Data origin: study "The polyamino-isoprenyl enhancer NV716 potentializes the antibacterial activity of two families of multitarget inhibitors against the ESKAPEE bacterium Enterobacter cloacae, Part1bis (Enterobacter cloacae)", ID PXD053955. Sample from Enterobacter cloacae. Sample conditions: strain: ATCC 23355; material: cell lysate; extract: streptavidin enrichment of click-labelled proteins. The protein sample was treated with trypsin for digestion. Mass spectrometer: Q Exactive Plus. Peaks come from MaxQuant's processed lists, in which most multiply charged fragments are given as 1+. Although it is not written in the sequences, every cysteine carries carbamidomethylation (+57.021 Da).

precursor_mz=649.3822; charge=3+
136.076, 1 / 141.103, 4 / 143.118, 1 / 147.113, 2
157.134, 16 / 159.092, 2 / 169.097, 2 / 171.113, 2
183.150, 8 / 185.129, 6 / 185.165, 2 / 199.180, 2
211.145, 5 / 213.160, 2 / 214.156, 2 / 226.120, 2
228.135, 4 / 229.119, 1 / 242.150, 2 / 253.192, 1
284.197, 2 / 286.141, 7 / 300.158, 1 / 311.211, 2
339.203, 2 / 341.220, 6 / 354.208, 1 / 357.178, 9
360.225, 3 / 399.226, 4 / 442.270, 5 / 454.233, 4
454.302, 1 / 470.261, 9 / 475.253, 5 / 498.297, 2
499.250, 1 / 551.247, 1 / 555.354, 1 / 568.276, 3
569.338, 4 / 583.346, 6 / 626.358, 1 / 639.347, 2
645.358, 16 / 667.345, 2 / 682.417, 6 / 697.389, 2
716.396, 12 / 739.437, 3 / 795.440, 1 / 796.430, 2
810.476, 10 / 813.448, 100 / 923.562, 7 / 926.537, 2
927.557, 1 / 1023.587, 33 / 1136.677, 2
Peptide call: AIDGILVQLPLPAGIDNVK (confidence 99%)
Mods: none
Intensity explained: 92%
Cleavages seen: 15 of 18
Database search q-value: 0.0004
Source protein: Bifunctional protein FolD (folD, A0A7H8UJS9)
Location: 91-109
Precursor neutral mass: 1945.125 Da
Order taken from the database: A1-I2, G14-I15, N17-V18
Annotated peaks: int(PA-CO) = 141.103; int(GI-CO) = 143.118; y1 = 147.113; a2 = 157.134; int(PA) = 169.097; int(GI) = 171.113; int(LP-CO) = 183.150; b2 = 185.129; int(LV-CO) = 185.165; int(LP) = 211.145; int(LV) = 213.160; int(QL-CO) = 214.156; int(PAG) = 226.120; int(VQ) = 228.135; int(ID) = 229.119; int(QL) = 242.150; int(GIL) = 284.197; int(IDG) = 286.141; b3 = 300.158; int(QLP) = 339.203; int(LVQ) = 341.220; b4 = 357.178; y3 = 360.225; int(IDGI) = 399.226; a5 = 442.270; int(PAGID) = 454.233; int(ILVQ) = 454.302; b5 = 470.261; y4 = 475.253; a6 = 555.354; int(PAGIDN) = 568.276; b6 = 583.346; y6 = 645.358; b7 = 682.417; y7 = 716.396; y8-H2O = 795.440; y8-NH3 = 796.430; b8 = 810.476; y8 = 813.448; b9 = 923.562; y9 = 926.537; y10 = 1023.587; y11 = 1136.677